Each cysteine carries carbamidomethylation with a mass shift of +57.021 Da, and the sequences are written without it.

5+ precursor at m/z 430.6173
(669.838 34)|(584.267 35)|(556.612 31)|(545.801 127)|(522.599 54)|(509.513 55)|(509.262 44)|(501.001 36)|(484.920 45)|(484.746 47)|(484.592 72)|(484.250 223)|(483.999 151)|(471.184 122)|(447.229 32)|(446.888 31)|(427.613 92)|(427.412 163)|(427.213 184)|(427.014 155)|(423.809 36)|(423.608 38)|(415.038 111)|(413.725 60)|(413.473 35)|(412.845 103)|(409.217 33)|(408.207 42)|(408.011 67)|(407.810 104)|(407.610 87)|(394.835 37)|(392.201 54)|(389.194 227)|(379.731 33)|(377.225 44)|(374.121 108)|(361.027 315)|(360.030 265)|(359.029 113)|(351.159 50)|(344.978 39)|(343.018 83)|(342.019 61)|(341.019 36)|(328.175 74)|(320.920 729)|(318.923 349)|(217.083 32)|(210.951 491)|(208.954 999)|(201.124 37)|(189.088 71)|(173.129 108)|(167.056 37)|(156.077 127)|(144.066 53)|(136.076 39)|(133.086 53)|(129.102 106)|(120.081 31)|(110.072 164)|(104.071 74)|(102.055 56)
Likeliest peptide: DTHKSEIAHRFKDLGEEH
Probability correct: 90%
Mods: none
Calculated mass: 2148.0348 Da
Precursor mass error: +7.1 ppm
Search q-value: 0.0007
From protein: Albumin (ALB, P02769)
Protein positions: 25-42
Neutral mass: 2148.050 Da
Stretches of unproven order: H3-K4, S5-E6, A8-K12, G15-E17
Fragment assignments: 102.06 -> imm. E, 110.07 -> imm. H, 120.08 -> imm. F, 156.08 -> y1, 189.09 -> a2, 217.08 -> b2, 407.61 -> y17⁵⁺, 407.81 -> y17⁵⁺ M+1, 408.01 -> y17⁵⁺ M+2, 427.01 -> precursor-H2O⁵⁺, 427.21 -> precursor-NH3⁵⁺, 427.41 -> precursor-NH3⁵⁺ M+1, 427.61 -> precursor-NH3⁵⁺ M+2, 446.89 -> y11³⁺, 471.18 -> y4, 484.25 -> b12³⁺, 484.59 -> y12³⁺, 522.60 -> b13³⁺, 556.61 -> y14³⁺, 584.27 -> y5, 669.84 -> y11²⁺

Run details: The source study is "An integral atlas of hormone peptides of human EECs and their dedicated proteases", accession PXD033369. The sample derives from Homo sapiens. Sample conditions: genotype: wild type. Was there a digestion step? No, the peptides were measured without protease treatment. Acquisition instrument: Orbitrap Exploris 480.